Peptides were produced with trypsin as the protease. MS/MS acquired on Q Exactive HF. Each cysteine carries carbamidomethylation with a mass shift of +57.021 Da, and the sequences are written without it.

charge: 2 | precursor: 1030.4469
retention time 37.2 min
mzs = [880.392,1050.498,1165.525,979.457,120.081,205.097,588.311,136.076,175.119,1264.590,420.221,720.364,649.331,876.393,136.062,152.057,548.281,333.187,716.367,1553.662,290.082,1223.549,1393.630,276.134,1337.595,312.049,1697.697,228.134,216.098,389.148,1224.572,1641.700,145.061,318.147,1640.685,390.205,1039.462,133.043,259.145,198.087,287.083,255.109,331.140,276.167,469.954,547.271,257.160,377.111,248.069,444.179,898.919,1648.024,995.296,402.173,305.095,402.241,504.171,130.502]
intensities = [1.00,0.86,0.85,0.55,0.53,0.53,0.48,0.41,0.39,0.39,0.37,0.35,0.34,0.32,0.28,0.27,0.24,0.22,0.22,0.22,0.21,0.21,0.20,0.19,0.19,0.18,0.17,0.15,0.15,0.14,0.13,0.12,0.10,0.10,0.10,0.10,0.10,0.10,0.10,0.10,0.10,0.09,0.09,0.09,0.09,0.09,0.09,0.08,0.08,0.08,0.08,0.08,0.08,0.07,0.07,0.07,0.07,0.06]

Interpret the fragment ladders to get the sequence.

The precursor appears at m/z 1030.4469 with charge 2+; its neutral mass is 2058.879 Da.

Stepping through the y ions from the C-terminus, beginning from water plus a proton (19.018):
y1 175.119: +156.101 = R
y2 276.167: +101.048 = T
y3 333.187: +57.020 = G
y4 420.221: +87.034 = S
y5 548.281: +128.060 = Q
y6 649.331: +101.050 = T
y7 720.364: +71.033 = A
y8 880.392: +160.028 = C(+57.02)
y9 979.457: +99.065 = V
y10 1050.498: +71.041 = A
y11 1165.525: +115.027 = D
y12 1264.590: +99.065 = V
y13 1393.630: +129.040 = E
y14 1553.662: +160.032 = C(+57.02)
y16 1697.697: +144.035 = tentatively G + S, order unknown
Taking the last y ion from MH+ leaves 362.19 = residues left unassigned

Take a proton (1.007) as the start and read the b series from the N-terminus:
b2 205.097: +204.090 = tentatively F + G, order unknown
b3 276.134: +71.037 = A
b? 1640.685: +1364.551 = residues left unassigned

From b 276.134, y 1697.697 and the neutral mass: 87.06 = S

So far the sequence reads <gap 204.090>AS<gap 144.035>CEVDAVCATQSGTR, with masses in place of the unread parts.

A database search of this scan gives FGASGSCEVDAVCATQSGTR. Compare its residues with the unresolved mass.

204.090: FG, 204.090 by calculation
144.035: GS, 144.053 by calculation
Peptide mass: 2058.874 Da (calculated).

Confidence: very high, 99%
Marked peaks: y1 (175.119); y2 (276.167); y3 (333.187); y4 (420.221); y5 (548.281); y6 (649.331); y7 (720.364); y8 (880.392); y9 (979.457); y10 (1050.498); y11 (1165.525); y12 (1264.590); y13 (1393.630); y14 (1553.662); y16 (1697.697); b2 (205.097); b3 (276.134); b16 (1640.685); b5-H2O (402.173); SG internal (145.061); QS-H2O internal (198.087); QS internal (216.098); SC internal (248.069); CE internal (290.082); AVC internal (331.140); SCE internal (377.111); CEV internal (389.148); imm(F) (120.081); imm(C(cam)) (133.043); b16 iso1 (1641.700)